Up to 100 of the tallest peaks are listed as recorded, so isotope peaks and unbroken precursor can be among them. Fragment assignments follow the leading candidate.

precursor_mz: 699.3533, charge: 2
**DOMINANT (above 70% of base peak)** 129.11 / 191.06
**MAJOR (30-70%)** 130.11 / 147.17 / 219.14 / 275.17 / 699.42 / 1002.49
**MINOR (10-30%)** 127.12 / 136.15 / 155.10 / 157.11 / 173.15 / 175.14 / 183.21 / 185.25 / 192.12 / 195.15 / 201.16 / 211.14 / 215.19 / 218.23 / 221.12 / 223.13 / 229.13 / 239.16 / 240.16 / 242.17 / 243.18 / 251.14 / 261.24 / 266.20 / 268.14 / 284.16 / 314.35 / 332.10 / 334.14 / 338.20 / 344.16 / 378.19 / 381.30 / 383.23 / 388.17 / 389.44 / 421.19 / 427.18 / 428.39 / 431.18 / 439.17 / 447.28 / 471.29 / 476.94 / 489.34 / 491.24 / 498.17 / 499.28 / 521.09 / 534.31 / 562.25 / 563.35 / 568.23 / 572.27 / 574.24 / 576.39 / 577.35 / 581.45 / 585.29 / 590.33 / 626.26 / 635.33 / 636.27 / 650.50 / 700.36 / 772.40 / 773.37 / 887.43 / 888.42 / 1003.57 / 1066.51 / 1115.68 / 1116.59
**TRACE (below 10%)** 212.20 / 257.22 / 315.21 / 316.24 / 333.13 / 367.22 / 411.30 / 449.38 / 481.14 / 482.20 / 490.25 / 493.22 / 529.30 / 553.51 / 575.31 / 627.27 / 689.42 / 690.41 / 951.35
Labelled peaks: y1-H2O 129.11, a2 191.06, b2 219.14, y1 147.17, y2 275.17, y5 576.39, b3 332.10, y4 489.34, b4 447.28, y9 1066.51, b2-H2O 201.16, b5 562.25, y10++ 590.33, y6 689.42, y2-H2O 257.22
Call: M[Oxidation]ALDDM[Oxidation]ISTLKK, probability 99%
Monoisotopic mass: 1396.6942 Da; Error: -1.5 ppm; Bond coverage: 9 of 11

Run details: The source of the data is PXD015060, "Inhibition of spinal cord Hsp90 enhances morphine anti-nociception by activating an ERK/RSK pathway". Organism: Mus musculus. Sample conditions: material: spinal cord lysate; extract: SDS-PAGE gel slice, in-gel trypsin digest. Spectra were acquired on Orbitrap Fusion Lumos. Low-resolution MS/MS; allow 0.5 m/z on fragment masses.